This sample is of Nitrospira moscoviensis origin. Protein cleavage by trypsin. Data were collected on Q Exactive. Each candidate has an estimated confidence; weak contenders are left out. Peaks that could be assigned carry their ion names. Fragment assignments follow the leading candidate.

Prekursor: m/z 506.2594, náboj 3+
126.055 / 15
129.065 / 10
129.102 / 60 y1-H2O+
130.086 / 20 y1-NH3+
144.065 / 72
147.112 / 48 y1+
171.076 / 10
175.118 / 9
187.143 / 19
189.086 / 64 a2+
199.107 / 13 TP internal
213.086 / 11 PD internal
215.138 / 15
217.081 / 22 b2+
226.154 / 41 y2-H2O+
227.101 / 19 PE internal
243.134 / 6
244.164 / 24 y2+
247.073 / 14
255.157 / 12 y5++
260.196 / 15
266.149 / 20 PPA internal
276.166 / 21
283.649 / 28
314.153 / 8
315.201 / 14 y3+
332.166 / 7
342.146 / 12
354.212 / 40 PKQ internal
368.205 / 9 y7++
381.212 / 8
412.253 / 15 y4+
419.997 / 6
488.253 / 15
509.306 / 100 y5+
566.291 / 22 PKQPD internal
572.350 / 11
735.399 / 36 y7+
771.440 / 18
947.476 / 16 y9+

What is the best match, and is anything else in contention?
DTPKQPDPEPPAPK - 99%

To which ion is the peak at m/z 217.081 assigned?
m/z 217.081 represents b2+, namely the first 2 residues (DT), charge 1+.

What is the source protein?
Uncharacterized protein (NITMOv2_0685, A0A0K2G822), residues 3 to 16.

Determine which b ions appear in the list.
b2.